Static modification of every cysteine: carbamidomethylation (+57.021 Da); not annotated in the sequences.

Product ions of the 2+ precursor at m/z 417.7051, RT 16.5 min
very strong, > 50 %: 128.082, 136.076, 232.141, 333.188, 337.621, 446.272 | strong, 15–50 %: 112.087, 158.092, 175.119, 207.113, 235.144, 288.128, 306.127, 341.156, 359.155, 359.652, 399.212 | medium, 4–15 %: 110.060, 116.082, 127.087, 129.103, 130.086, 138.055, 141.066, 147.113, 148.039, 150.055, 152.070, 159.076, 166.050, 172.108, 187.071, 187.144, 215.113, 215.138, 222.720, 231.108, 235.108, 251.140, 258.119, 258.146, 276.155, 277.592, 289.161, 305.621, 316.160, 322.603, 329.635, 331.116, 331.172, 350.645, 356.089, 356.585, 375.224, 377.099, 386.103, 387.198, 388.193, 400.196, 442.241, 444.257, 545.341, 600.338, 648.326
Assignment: ADSWVEK
Est. probability: 90%
Also possible: none in contention
Modified residues: none
Molecular formula: C37H55N9O13
Theoretical neutral mass: 833.3919 Da
Precursor error: +4.4 ppm
Bond coverage: 4 of 6
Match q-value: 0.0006
From protein: Cell cycle and apoptosis regulator protein 2 (CCAR2, Q8N163)
Taxon: Homo sapiens
Neutral mass: 833.396 Da
Order not shown by the fragments: A1-D2, S3-W4
Fragment annotation:
316.160 → y5-NH3++
159.076 → a2
147.113 → y1
130.086 → y1-NH3
187.071 → b2
276.155 → y2
129.103 → y1-H2O
258.146 → y2-H2O
375.224 → y3

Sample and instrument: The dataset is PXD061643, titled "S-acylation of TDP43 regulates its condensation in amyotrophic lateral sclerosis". The specimen is from Homo sapiens. Recorded for this sample: strain: SH-SY5Y; material: cells; genotype: TurboID-TDP43 C244A mutant; extract: streptavidin pull-down. Peptides were generated by digestion with trypsin. The peptide ions were fragmented by HCD; the mass spectrometer was Q Exactive.